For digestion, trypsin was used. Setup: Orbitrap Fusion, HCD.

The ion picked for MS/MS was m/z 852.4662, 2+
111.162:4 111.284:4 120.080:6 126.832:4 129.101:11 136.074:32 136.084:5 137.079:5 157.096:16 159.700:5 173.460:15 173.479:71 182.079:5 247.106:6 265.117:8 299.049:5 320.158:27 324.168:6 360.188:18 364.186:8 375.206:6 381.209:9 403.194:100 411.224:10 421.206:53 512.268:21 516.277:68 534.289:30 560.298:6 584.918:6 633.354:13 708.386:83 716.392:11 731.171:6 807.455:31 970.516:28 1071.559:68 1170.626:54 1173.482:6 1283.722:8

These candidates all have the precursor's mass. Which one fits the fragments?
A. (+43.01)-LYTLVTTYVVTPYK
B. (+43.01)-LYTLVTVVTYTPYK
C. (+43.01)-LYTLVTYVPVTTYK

Option C: (+43.01)-LYTLVTYVPVTTYK. b and y ions matched to peaks: 9 for A, 9 for B and 13 for C.

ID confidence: 90%
Fragment assignments: 129.101: a1+; 136.074: imm Y; 137.079: imm Y 13C; 157.096: b1+; 247.106: int YT-H2O; 265.117: int YT; 320.158: b2+; 360.188: int YVP; 364.186: int VTY; 403.194: b3-H2O+; 411.224: y3+; 421.206: b3+; 512.268: y4+; 516.277: b4-H2O+; 534.289: b4+; 633.354: b5+; 708.386: y6+; 716.392: b6-H2O+; 807.455: y7+; 970.516: y8+; 1071.559: y9+; 1170.626: y10+; 1283.722: y11+